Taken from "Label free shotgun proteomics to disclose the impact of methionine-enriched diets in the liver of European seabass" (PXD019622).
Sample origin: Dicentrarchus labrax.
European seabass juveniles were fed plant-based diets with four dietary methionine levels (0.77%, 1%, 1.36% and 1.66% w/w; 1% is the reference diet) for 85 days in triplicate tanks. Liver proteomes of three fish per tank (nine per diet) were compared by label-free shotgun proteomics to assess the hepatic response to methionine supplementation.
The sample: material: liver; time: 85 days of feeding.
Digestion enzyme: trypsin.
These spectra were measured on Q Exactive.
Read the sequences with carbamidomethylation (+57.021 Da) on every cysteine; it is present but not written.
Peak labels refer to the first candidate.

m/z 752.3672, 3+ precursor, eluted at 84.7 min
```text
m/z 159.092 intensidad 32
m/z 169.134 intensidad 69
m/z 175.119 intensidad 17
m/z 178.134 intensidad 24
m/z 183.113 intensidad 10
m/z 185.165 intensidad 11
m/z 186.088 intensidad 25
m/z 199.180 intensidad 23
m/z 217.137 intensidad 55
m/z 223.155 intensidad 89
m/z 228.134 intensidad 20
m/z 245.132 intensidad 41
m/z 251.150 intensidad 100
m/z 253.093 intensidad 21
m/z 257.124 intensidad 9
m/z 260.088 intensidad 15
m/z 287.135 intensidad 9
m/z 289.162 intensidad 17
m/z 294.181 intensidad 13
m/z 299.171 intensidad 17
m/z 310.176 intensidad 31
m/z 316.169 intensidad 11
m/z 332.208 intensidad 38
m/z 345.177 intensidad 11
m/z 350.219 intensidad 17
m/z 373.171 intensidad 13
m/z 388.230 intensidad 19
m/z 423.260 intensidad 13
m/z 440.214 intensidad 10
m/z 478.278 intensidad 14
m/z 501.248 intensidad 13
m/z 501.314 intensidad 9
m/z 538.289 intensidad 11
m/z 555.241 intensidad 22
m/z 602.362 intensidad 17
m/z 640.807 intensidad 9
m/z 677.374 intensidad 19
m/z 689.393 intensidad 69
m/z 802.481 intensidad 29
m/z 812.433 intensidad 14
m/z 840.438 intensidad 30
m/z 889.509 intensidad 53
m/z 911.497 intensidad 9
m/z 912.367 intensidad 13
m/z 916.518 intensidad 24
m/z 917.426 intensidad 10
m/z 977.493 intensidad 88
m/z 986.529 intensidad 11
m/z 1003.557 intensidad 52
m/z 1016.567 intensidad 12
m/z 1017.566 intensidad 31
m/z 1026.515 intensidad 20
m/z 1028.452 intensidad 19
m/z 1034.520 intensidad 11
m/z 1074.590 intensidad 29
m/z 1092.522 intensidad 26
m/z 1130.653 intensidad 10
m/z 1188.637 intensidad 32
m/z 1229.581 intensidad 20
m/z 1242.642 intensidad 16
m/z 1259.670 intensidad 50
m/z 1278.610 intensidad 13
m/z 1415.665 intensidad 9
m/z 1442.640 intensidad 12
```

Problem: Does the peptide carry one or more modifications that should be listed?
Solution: Negative.

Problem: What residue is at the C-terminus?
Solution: That is lysine (K).

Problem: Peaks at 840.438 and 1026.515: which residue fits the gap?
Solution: gap=186.077; residue=tryptophan (W); residue mass=186.079

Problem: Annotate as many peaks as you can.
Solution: 310.176 -> y(2) +YK | 423.260 -> y(3) +L | 538.289 -> y(4) +D | 977.493 -> y(8) | 1092.522 -> y(9) +D | 1229.581 -> y(10) +H | 1415.665 -> y(11) +W | 251.150 -> b(2) +HL | 350.219 -> b(3) +V | 478.278 -> b(4) +Q | 677.374 -> b(6) +AQ | 840.438 -> b(7) +Y | 1026.515 -> b(8) +W | 1278.610 -> b(10) +HD | 332.208 -> b(3)-18 | 223.155 -> a(2) | 299.171 -> int VQA | 440.214 -> int DPLN | 555.241 -> int PLNDD | 159.092 -> Imm-W

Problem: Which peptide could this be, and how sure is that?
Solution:
#1 HLVQAQYWHDPLNDDLYK	99%

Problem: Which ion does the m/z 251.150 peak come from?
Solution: For m/z 251.150, the assignment is b(2): the first 2 residues (HL), charge 1+.

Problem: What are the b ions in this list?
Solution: b2, b3, b4, b6, b7, b8 and b10.